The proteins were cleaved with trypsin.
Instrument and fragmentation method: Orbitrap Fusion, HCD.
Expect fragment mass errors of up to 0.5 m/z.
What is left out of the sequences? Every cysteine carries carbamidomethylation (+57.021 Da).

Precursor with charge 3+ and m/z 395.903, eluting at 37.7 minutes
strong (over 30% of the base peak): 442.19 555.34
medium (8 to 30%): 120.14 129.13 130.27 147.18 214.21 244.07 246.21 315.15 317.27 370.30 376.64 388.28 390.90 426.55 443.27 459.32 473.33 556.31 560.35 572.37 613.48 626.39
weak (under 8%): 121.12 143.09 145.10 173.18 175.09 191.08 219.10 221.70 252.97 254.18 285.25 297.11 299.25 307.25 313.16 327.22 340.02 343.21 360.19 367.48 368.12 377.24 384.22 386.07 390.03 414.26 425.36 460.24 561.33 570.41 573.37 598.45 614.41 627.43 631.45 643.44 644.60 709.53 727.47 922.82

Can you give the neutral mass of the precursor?
1184.687 Da = 3 × (m/z − 1.00728).

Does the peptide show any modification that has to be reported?
No, nothing to report.

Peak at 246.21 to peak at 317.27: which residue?
The step is 71.06; alanine (A) has residue mass 71.04 and matches it.

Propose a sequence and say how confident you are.
1. RGIDLATAAAVK (confidence 99%)

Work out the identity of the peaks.
- b4, 442.19
- b5, 555.34
- b4 13C, 443.27
- y6, 560.35
- y5, 459.32
- y1, 147.18
- b8-H2O^2+, 390.90
- b6, 626.39
- y4, 388.28
- b5 13C, 556.31
- a1 or y1-H2O, 129.13
- y2, 246.21
- y3, 317.27
- b2, 214.21
- y4-H2O, 370.30
- y6 13C, 561.33
- b3, 327.22
- y7, 631.45
- y5 13C, 460.24
- a4, 414.26
- b6 13C, 627.43
- b7, 727.47

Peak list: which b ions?
b2, b3, b4, b5, b6 and b7.

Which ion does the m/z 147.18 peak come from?
Peak at m/z 147.18, assigned y1: the last residue (K), charge 1+.

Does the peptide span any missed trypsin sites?
1 in total, after R1.

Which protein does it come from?
Chaperonin GroEL (groEL, A0A1S1NYT7), residues 118 to 129; number of other genes with the same peptide: 2.